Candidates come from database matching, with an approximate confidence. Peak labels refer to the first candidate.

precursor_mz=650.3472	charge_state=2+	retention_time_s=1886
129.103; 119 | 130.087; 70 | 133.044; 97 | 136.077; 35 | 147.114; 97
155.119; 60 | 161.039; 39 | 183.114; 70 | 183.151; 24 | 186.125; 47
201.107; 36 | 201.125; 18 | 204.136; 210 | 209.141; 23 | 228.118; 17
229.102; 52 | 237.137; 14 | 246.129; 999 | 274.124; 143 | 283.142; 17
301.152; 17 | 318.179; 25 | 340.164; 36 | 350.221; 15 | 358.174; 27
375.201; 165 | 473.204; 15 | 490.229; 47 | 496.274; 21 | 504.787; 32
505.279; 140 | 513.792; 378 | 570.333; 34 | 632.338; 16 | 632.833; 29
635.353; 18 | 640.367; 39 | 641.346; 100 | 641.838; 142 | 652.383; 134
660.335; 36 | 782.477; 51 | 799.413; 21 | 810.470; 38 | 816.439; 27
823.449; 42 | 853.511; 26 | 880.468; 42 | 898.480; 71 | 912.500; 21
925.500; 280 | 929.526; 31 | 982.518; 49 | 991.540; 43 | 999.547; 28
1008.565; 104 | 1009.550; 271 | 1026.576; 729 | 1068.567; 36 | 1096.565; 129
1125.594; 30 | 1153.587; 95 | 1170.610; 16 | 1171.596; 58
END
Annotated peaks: 246.129 is a(2), 1026.576 is y(10), 513.792 is y(10)^2, 925.500 is b(8), 1009.550 is y(10)-NH3, 204.136 is y(2), 375.201 is y(4), 274.124 is b(2), 641.838 is precursor-NH3^2, 505.279 is y(10)-NH3^2, 652.383 is int(PIRGID), 1096.565 is b(10), 129.103 is y(1)-H2O, 1008.565 is y(10)-H2O, 641.346 is precursor-H2O^2, 133.044 is a(1), 147.114 is y(1), 1153.587 is b(11), 130.087 is y(1)-NH3, 782.477 is a(7), 982.518 is b(9), 186.125 is y(2)-H2O, 490.229 is y(5), 640.367 is b(5), 810.470 is b(7), 1068.567 is a(10), 660.335 is y(7), 570.333 is y(11)^2, 504.787 is y(10)-H2O^2, 929.526 is y(9), 1125.594 is a(11), 816.439 is y(8), 358.174 is y(4)-NH3, 318.179 is y(3), 912.500 is y(9)-NH3, 799.413 is y(8)-NH3, 301.152 is y(3)-NH3, 473.204 is y(5)-NH3
Call: C(+57.02)LPIRGIDGNGK (0.99)
PTMs: carbamidomethylation on C1
Monoisotopic mass: 1298.6765 Da
Precursor error: +2.6 ppm
Intensity explained: 85%
Precursor neutral mass: 1298.680 Da
Order taken from the database: G6-I7

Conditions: Protease: trypsin. MS instrument: Orbitrap Exploris 480 | fragmentation: HCD.